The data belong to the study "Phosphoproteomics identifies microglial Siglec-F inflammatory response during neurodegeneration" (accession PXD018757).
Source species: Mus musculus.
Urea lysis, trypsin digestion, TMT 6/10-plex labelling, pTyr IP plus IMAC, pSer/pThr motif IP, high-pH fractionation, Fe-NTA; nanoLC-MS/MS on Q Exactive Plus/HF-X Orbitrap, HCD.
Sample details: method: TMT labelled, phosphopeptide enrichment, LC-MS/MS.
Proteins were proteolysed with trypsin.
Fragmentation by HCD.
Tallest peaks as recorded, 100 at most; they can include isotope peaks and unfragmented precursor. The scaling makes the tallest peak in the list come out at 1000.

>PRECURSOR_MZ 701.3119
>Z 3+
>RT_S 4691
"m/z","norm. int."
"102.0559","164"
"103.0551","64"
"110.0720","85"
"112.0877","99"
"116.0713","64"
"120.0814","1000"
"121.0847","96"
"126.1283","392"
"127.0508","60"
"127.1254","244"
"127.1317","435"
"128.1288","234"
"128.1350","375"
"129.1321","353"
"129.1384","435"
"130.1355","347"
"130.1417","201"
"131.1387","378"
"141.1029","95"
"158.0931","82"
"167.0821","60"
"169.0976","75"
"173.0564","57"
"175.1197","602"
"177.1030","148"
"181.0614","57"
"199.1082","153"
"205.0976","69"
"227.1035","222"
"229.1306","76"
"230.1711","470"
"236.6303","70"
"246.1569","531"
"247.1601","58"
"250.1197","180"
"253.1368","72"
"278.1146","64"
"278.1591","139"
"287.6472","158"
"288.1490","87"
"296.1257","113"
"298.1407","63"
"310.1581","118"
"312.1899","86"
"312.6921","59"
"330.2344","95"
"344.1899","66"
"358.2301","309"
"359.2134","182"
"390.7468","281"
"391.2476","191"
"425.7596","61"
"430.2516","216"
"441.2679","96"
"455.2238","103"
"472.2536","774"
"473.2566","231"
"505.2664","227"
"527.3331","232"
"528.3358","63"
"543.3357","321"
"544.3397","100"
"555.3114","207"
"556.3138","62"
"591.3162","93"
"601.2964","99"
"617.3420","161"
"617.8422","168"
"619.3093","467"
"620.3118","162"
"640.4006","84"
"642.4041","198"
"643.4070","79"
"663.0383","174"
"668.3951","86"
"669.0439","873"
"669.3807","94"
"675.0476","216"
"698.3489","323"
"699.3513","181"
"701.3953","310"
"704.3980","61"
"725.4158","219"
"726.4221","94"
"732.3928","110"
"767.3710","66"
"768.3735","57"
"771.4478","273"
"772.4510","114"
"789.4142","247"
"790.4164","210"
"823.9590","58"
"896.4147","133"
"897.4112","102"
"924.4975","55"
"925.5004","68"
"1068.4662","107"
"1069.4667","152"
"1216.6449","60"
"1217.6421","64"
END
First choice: (tmt)-QM(ox)NLGFGDES(ph)PEPEAR
Posterior probability: 99%
Calculated mass: 2100.9026 Da
Error: +5.3 ppm
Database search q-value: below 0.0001
From protein: Rho GTPase-activating protein 23 (Arhgap23, Q69ZH9)
Position in protein: 506-521
Protein's organism: Mus musculus
Precursor neutral mass: 2100.914 Da
Explained peaks: y1+ = 175.1197, y2+ = 246.1569, y4+ = 472.2536, y4++ = 236.6303, y5+ = 601.2964, y6+ = 698.3489, b1+ = 358.2301, b2+ = 505.2664, b3+ = 619.3093, b4+ = 732.3928, b5+ = 789.4142, y1-NH3+ = 158.0931, y2-NH3+ = 229.1306, y4-NH3+ = 455.2238, y7-H3PO4+ = 767.3710, y8-H3PO4+ = 896.4147, y10-H3PO4+ = 1068.4662, b2-CH4SO+ = 441.2679, b3-CH4SO+ = 555.3114, b4-CH4SO+ = 668.3951, b5-CH4SO+ = 725.4158, a1+ = 330.2344, a3+ = 591.3162, a4+ = 704.3980, internal-PEA = 298.1407, immonium E = 102.0559, immonium R-NH3 = 112.0877, immonium F = 120.0814, cleaved tag = 230.1711, tag reporter = 126.1283, tag reporter = 127.1254, tag reporter = 127.1317, tag reporter = 128.1288, tag reporter = 128.1350, tag reporter = 129.1321, tag reporter = 129.1384, tag reporter = 130.1355, tag reporter = 130.1417, tag reporter = 131.1387, immonium F isotope = 121.0847, y2+ isotope = 247.1601, y4+ isotope = 473.2566, b3-CH4SO+ isotope = 556.3138, b3+ isotope = 620.3118, y6+ isotope = 699.3513, b5-CH4SO+ isotope = 726.4221, y7-H3PO4+ isotope = 768.3735, b5+ isotope = 790.4164, y8-H3PO4+ isotope = 897.4112